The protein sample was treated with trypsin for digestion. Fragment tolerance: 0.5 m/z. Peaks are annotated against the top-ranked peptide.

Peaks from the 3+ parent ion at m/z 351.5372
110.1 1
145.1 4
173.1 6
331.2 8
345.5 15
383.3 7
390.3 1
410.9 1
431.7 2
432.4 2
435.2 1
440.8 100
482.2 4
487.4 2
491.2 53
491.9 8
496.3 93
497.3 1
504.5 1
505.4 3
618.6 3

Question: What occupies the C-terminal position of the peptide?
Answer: K, that is, lysine.

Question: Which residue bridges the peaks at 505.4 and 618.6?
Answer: With a residue mass of 113.1, leucine or isoleucine (L/I) matches the gap of 113.2.

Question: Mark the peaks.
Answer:
- 145.1: a2
- 173.1: b2
- 345.5: parent-H2O^3
- 383.3: y6^2
- 435.2: b4
- 440.8: y7^2
- 482.2: y8-H2O^2
- 487.4: y4-H2O
- 491.2: y8^2
- 505.4: y4
- 618.6: y5

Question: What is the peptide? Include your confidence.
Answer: ATDFIDK[Label:13C(6)15N(2)]VK[Label:13C(6)15N(2)] (very strong)

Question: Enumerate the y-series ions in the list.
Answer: y4, y5, y6, y7 and y8.